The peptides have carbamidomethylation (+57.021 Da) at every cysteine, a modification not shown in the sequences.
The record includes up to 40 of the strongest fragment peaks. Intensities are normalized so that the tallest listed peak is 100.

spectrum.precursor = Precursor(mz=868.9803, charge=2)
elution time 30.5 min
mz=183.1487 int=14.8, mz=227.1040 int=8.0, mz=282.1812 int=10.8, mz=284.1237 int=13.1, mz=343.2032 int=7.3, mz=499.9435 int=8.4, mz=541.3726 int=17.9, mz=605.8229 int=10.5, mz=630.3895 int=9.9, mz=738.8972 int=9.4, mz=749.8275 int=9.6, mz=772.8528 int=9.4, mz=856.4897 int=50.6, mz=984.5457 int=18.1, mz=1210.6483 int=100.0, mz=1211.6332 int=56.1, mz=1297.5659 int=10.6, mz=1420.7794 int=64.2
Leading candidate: STKPLPEGAPESAAIIR
Certainty: 90%
PTMs: none; Elemental formula: C76H129N21O25; Theoretical neutral mass: 1735.9468 Da; Share of listed intensity explained: 64%; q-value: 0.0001; Source protein: Increased recombination centers protein 22 (MMYC01_204435, A0A175W5L0); Protein's organism: Madurella mycetomatis; Precursor neutral mass: 1735.946 Da
Fragment assignments: 227.1040 is int(PE), 284.1237 is int(PEG), 605.8229 is y12(2+), 630.3895 is y6, 856.4897 is y8, 984.5457 is y10, 1210.6483 is y12, 1420.7794 is y14

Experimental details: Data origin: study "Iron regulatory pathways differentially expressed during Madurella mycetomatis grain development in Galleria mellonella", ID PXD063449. organism=Madurella mycetomatis. Recorded for this sample: strain: MM55; material: mycelia; treatment: iron limitation; time: 7 days; medium: iron-deplete yeast nitrogen base with glucose and glutamine, pH 6.5; extract: SDS lysate, FASP tryptic digest. The peptides come from proteins digested with trypsin. Instrument used: Q Exactive. Fragmentation used: HCD.